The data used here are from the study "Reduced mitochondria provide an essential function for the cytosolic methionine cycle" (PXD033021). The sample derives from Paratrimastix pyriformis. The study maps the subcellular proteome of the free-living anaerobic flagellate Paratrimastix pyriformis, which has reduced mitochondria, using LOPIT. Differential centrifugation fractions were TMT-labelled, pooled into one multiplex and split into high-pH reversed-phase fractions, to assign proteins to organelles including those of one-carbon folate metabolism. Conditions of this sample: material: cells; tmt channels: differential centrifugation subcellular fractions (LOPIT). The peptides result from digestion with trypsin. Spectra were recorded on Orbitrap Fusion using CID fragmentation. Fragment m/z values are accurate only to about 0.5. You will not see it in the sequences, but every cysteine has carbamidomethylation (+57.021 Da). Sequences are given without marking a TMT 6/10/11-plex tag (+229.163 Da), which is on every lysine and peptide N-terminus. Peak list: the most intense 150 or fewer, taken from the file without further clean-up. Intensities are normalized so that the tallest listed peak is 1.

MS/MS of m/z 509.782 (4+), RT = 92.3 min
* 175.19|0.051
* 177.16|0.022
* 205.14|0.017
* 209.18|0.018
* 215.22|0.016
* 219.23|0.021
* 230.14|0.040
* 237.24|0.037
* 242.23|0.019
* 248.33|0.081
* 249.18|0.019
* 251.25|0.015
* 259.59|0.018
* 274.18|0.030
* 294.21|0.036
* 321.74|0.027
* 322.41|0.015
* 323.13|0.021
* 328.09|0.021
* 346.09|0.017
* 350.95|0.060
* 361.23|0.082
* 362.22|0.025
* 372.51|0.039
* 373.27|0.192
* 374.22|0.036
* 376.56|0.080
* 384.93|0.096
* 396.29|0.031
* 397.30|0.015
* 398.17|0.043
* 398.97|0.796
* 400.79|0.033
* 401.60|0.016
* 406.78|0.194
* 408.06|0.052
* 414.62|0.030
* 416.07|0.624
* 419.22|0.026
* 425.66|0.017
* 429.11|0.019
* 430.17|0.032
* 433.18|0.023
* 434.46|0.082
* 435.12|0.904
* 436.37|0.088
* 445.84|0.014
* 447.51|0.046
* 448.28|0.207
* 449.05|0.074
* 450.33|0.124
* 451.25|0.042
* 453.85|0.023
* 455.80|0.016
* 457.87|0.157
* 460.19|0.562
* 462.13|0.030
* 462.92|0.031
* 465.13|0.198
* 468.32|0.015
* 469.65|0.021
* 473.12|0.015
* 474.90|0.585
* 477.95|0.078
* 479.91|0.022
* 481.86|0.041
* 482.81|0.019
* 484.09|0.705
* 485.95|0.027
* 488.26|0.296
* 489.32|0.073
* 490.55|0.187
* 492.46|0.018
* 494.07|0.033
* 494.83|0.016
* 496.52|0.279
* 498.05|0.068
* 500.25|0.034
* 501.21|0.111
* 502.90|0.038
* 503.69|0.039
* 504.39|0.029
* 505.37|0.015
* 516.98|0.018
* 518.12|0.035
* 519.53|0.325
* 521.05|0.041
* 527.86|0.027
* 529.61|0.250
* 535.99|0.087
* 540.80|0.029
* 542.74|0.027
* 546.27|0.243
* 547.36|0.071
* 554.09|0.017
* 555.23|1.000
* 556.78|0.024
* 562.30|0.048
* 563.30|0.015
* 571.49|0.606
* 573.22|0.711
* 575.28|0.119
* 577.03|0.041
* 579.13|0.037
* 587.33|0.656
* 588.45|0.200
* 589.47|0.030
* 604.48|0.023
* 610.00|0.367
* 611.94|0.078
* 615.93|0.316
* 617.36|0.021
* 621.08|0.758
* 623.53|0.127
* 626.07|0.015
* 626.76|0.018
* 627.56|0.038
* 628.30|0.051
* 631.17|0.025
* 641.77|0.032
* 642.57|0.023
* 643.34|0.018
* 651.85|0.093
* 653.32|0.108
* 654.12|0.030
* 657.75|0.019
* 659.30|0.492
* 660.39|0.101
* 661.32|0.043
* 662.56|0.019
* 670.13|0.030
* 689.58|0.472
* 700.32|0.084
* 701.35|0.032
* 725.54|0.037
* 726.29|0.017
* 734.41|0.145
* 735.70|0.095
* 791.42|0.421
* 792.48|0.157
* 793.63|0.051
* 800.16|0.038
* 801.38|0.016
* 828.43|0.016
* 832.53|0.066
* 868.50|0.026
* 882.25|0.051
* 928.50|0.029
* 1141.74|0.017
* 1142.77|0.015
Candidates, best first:
- MNALHVAAAHGFVDVVR [secure]
Modifications: only the fixed ones; Calculated monoisotopic mass: 2035.0988 Da; Cleavages seen: 15 of 16; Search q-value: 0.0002; Protein match: C2 domain-containing protein (PAPYR_5047, A0ABQ8UQL4); Protein positions: 55-71; Precursor neutral mass: 2035.099 Da; Order taken from the database: N2-A3
Interpreted peaks: 175.19 (y1) | 274.18 (y2) | 361.23 (b1) | 362.22 (b1 isotope) | 373.27 (y3) | 374.22 (y3 isotope) | 398.97 (b5^2+) | 416.07 (b10^3+) | 435.12 (b11^3+) | 448.28 (b6^2+) | 460.19 (y13^3+) | 465.13 (y8^2+) | 484.09 (b12^3+ or b7^2+) | 488.26 (y4) | 489.32 (y4 isotope) | 500.25 (y9^2+) | 519.53 (b8^2+) | 535.99 (y10^2+) | 546.27 (b3) | 547.36 (b3 isotope) | 555.23 (b9^2+ or b14^3+) | 571.49 (y11^2+) | 587.33 (y5) | 588.45 (y5 isotope) | 621.08 (y12^2+) | 623.53 (b10^2+) | 651.85 (b11^2+) | 659.30 (b4) | 660.39 (b4 isotope) | 689.58 (y13^2+) | 734.41 (y6) | 791.42 (y7) | 792.48 (y7 isotope) | 928.50 (y8)